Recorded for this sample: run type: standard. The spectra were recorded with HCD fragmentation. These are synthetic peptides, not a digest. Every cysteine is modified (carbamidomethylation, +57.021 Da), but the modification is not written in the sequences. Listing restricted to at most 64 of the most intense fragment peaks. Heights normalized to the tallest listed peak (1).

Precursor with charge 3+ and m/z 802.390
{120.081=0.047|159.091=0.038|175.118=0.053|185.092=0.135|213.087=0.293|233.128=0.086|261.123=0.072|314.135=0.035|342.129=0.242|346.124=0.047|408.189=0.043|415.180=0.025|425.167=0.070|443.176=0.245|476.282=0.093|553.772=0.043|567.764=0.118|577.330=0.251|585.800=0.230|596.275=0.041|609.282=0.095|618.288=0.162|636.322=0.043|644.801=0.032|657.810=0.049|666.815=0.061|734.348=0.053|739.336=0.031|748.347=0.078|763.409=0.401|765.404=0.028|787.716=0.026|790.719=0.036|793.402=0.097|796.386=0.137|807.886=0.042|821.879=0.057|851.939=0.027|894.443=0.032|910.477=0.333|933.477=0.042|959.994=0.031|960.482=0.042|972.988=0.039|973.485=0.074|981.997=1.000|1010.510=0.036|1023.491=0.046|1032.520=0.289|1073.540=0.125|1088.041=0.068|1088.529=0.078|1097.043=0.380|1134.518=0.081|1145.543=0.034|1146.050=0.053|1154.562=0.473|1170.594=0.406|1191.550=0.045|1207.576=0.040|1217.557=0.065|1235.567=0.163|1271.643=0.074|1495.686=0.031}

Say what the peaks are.
120.081 [immonium F]; 159.091 [immonium W]; 175.118 [y_1]; 185.092 [a_2]; 213.087 [b_2]; 233.128 [internal PY-CO]; 261.123 [internal PY]; 314.135 [a_3]; 342.129 [b_3]; 346.124 [internal DET]; 408.189 [internal PYF]; 415.180 [a_4]; 425.167 [b_4-H2O]; 443.176 [b_4]; 476.282 [y_4]; 567.764 [b_9++]; 577.330 [y_5]; 585.800 [y_9++]; 609.282 [b_10-H2O++]; 618.288 [b_10++]; 636.322 [y_10++]; 657.810 [b_11-H2O++]; 666.815 [b_11++]; 739.336 [b_12-H2O++]; 748.347 [b_12++]; 763.409 [y_6]; 793.402 [internal PYRFQT]; 796.386 [prec-H2O+++]; 821.879 [b_13++]; 851.939 [y_13++]; 910.477 [y_7]; 933.477 [y_14++]; 972.988 [y_15-H2O++]; 973.485 [y_15-NH3++]; 981.997 [y_15++]; 1032.520 [y_16++]; 1073.540 [y_8]; 1088.041 [y_17-H2O++]; 1088.529 [y_17-NH3++]; 1097.043 [y_17++]; 1134.518 [b_9]; 1145.543 [y_18-H2O++]; 1146.050 [y_18-NH3++]; 1154.562 [y_18++]; 1170.594 [y_9]; 1207.576 [a_10]; 1217.557 [b_10-H2O]; 1235.567 [b_10]; 1271.643 [y_10]; 1495.686 [b_12]

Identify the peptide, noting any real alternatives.
PDETPYRFQTPYFWTSTLR
How sure: confident

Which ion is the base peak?
The ion at m/z 981.997 is y_15++, corresponding to the last 15 residues (PYRFQTPYFWTSTLR), charge 2+.

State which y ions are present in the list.
y1, y4, y5, y6, y7, y8, y9, y10, y13, y14, y15, y16, y17 and y18.

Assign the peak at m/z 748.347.
The ion at m/z 748.347 is b_12++, corresponding to the first 12 residues (PDETPYRFQTPY), charge 2+.